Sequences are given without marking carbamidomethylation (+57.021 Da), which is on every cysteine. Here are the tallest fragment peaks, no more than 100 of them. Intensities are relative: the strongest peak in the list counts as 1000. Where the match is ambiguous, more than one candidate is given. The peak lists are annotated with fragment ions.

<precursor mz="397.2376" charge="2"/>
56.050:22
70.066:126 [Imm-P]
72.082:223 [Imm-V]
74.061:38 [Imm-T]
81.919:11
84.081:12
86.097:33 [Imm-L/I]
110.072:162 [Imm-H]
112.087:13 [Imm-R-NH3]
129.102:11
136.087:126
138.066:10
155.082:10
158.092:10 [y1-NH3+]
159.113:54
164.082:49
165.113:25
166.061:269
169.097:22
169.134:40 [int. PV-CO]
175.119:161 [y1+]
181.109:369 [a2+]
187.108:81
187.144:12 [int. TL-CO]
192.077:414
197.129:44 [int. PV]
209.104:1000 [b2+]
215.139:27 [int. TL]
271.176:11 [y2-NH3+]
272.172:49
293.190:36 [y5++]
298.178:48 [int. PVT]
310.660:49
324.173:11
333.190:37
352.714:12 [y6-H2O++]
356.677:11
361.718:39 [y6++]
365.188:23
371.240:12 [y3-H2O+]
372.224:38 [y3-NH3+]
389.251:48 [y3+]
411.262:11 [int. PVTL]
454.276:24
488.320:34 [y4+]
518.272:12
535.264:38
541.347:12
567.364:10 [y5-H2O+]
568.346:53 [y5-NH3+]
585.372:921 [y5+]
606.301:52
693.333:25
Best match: AHPVTLR
Match probability: 0.99
PTMs: none
Chemical formula: C35H60N12O9
Error: +0.0 ppm
Protein's organism: Frankia alni
Order not fixed by the main ion series: T5-L6

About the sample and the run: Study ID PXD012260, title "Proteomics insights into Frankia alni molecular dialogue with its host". The specimen is from Frankia alni ACN14a. Conditions of this sample: strain: ACN14a. The digest was prepared with trypsin. Instrument used: Q Exactive.